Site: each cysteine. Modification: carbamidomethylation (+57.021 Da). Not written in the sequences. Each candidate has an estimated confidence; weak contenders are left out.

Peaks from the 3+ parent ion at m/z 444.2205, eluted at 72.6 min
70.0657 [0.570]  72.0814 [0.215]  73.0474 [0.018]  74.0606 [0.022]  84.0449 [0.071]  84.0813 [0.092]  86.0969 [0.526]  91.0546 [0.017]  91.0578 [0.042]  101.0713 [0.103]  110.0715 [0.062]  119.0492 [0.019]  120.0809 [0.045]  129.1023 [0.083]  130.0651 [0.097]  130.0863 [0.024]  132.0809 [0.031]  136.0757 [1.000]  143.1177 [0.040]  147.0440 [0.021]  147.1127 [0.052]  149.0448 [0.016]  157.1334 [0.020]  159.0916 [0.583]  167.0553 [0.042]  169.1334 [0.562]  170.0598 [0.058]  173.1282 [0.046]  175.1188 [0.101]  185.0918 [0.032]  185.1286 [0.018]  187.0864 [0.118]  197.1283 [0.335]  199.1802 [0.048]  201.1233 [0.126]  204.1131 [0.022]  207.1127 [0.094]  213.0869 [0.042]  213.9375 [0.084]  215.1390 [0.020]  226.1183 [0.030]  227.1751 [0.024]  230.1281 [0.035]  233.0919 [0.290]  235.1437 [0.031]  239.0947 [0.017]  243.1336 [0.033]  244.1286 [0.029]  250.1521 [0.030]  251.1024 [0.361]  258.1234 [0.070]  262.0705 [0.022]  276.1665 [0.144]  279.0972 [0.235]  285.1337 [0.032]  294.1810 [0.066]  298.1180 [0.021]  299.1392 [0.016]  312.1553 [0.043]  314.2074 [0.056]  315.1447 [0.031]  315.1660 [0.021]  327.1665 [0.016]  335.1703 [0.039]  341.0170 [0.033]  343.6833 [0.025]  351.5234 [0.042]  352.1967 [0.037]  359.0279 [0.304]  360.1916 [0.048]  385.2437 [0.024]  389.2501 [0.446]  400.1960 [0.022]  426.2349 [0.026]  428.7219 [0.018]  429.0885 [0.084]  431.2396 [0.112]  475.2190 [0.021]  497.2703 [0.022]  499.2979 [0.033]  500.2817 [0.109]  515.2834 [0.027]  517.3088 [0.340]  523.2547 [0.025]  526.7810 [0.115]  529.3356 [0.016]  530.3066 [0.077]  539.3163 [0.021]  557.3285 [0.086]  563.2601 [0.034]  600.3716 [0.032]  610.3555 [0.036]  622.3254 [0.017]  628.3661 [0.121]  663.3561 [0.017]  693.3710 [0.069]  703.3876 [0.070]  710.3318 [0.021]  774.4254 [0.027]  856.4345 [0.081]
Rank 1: YDPVYYVHFK
Posterior probability: 99%
Molecular formula: C67H87N13O16
Mass error: +0.2 ppm
Share of listed intensity explained: 36%
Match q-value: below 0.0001
Organism: Cryptococcus neoformans
Stretches of unproven order: Y1-D2, P3-V4
Fragment ions: 147.1127 is y1+ +K, 74.0606 is y1++, 294.1810 is y2+ +F, 431.2396 is y3+ +H, 530.3066 is y4+ +V, 693.3710 is y5+ +Y, 856.4345 is y6+ +Y, 428.7219 is y6++, 526.7810 is y8++ +PV, 351.5234 is y8+++, 279.0972 is b2+ +YD, 475.2190 is b4+ +PV, 129.1023 is y1-H2O+, 130.0863 is y1-NH3+, 251.1024 is a2+, 312.1553 is int. DPV, 360.1916 is int. PVY, 400.1960 is int. YVH, 523.2547 is int. PVYY, 563.2601 is int. YYVH, 622.3254 is int. PVYYV, 70.0657 is Imm-P, 72.0814 is Imm-V, 84.0813 is Imm-K-NH3, 110.0715 is Imm-H, 120.0809 is Imm-F, 136.0757 is Imm-Y
Looks chimeric with: DKTVIAWQLTR, 3+, precursor 444.25. Ions: 175.1188 is y1+, 244.1286 is b2+, 276.1665 is y2+, 389.2501 is y3+, 517.3088 is y4+, 557.3285 is b5+, 628.3661 is b6+, 703.3876 is y5+, 774.4254 is y6+

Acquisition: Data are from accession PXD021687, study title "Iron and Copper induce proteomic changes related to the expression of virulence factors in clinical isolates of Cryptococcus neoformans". The sample under study is from Cryptococcus neoformans VNI. Sample conditions: strain: clinical isolate 2807 (VNI); material: cytoplasmic protein extract of yeast cells; medium: minimal medium. Cleavage enzyme: trypsin. Instrument: Q Exactive HF.